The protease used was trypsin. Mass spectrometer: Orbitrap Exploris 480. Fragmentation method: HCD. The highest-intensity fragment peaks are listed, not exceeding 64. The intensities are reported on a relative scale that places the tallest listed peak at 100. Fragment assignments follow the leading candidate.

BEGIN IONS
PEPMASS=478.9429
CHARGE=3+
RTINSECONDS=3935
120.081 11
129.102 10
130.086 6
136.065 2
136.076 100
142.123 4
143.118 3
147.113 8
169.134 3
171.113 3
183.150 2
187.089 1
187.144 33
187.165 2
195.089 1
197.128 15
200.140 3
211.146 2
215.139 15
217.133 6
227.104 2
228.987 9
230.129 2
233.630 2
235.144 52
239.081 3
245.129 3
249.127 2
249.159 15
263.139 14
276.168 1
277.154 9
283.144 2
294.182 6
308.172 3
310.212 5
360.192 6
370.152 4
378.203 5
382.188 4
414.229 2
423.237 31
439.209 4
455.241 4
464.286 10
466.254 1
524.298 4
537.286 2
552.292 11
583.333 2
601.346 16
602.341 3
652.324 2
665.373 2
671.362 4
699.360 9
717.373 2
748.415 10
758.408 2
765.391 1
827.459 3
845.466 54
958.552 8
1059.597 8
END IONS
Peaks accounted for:
| m/z | ion |
|---|---|
| 147.113 | y1+ +K |
| 294.182 | y2+ +F |
| 464.286 | y4+ +GL |
| 601.346 | y5+ +H |
| 748.415 | y6+ +F |
| 845.466 | y7+ +P |
| 423.237 | y7++ |
| 958.552 | y8+ +L |
| 1059.597 | y9+ +T |
| 263.139 | b2+ +VY |
| 129.102 | y1-H2O+ |
| 130.086 | y1-NH3+ |
| 276.168 | y2-H2O+ |
| 277.154 | y2-NH3+ |
| 245.129 | b2-H2O+ |
| 235.144 | a2+ |
| 143.118 | internal GL-CO |
| 171.113 | internal GL |
| 183.150 | internal LP-CO |
| 187.144 | internal LT-CO |
| 195.089 | internal HG |
| 197.128 | internal LT-H2O |
| 211.146 | internal LP |
| 215.139 | internal LT |
| 308.172 | internal HGL |
| 360.192 | internal YLT-H2O |
| 378.203 | internal YLT |
| 382.188 | internal PFH |
| 439.209 | internal PFHG |
| 455.241 | internal FHGL |
| 552.292 | internal PFHGL |
| 699.360 | internal PFHGLF |
| 120.081 | Imm-F |
| 136.076 | Imm-Y |
Putative peptide: VYLTLPFHGLFK, firm, 99%
Modifications: none
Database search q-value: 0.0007
Measured neutral mass: 1433.807 Da
Residues whose order the peaks leave open: V1-Y2, G9-L10